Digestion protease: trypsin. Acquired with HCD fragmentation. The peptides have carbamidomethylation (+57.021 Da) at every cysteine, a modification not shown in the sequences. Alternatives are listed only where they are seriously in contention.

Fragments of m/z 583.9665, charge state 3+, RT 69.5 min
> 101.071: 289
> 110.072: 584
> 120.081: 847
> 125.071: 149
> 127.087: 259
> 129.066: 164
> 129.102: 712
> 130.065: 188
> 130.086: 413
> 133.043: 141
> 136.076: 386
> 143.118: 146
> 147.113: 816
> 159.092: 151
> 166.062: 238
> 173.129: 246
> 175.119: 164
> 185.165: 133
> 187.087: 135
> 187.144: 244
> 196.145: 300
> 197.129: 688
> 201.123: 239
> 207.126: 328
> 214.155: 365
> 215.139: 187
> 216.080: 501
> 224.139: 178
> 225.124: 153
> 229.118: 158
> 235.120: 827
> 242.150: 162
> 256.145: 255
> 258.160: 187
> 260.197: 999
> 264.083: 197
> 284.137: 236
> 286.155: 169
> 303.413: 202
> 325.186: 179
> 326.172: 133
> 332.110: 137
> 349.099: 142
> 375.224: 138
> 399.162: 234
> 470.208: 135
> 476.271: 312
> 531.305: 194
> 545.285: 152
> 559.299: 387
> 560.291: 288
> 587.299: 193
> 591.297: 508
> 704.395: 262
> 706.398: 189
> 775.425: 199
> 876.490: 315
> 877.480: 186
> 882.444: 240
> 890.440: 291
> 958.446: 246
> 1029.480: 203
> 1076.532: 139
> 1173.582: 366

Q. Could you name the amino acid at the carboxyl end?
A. Lysine [K].

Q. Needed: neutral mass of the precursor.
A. (m/z − 1.00728) × 3 = 1748.878 Da.

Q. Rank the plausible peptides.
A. QLTPHPWDALDTDLK [99%]

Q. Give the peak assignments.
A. a1 = 101.07; imm. H = 110.07; y1-H2O = 129.10; y1-NH3 = 130.09; y1 = 147.11; imm. W = 159.09; LT-CO internal = 187.14; LT-H2O internal = 197.13; LD-CO internal = 201.12; PH-CO internal = 207.13; a2 = 214.16; LT internal = 215.14; b2-H2O = 224.14; b2-NH3 = 225.12; LD internal = 229.12; PH internal = 235.12; b2 = 242.15; PW-CO internal = 256.15; y2 = 260.20; PW internal = 284.14; b3-H2O = 325.19; b3-NH3 = 326.17; DTD internal = 332.11; y3 = 375.22; y4 = 476.27; b5-H2O = 559.30; b5-NH3 = 560.29; y10 2+ = 587.30; y5 = 591.30; y7 = 775.43; y8 = 890.44; b8-NH3 = 958.45; b9-NH3 = 1029.48; y9 = 1076.53; y10 = 1173.58

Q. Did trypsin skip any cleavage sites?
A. None present.